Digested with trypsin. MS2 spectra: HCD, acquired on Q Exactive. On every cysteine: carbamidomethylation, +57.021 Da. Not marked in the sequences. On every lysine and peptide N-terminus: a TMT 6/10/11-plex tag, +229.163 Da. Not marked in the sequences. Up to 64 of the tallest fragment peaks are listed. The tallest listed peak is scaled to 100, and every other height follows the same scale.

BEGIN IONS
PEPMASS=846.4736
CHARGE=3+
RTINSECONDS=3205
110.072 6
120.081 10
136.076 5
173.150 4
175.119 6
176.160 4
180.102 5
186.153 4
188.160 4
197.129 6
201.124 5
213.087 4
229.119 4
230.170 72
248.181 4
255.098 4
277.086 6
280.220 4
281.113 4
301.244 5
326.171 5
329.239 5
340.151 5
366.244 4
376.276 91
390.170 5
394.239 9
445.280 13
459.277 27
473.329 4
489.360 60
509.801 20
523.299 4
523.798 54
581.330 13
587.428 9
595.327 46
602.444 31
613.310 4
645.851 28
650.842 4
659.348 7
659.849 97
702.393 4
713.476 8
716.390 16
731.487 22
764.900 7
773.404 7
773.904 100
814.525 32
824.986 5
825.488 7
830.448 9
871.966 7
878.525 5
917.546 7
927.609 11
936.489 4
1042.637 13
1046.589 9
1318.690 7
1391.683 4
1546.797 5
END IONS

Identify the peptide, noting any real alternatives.
  KGSGEEE(+14.02)EIDIM(+15.99)ELLK, 90%

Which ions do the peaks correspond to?
201.124: internal ID-CO, 229.119: internal ID, 230.170: tag ion, 277.086: internal M(+15.99)E, 366.244: b3²⁺, 376.276: y1, 390.170: internal IM(+15.99)E, 459.277: b5²⁺, 489.360: y2, 523.798: b6²⁺, 587.428: b1, 595.327: b7²⁺, 602.444: y3, 650.842: b8-H2O²⁺, 659.849: b8²⁺, 713.476: b3-H2O, 716.390: b9²⁺, 731.487: b3, 764.900: b10-H2O²⁺, 773.904: b10²⁺, 814.525: y5-CH4SO, 830.448: b11²⁺, 878.525: y5, 917.546: b5, 927.609: y6-CH4SO, 1042.637: y7-CH4SO, 1046.589: b6, 1318.690: b8, 1546.797: b10

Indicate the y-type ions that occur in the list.
y1, y2, y3 and y5.

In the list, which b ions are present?
b1, b3, b5, b6, b7, b8, b9, b10 and b11.

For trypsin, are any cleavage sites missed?
1 in total, after K1.

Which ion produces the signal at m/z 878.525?
m/z 878.525, ion y5, the last 5 residues (MELLK), charge 1+.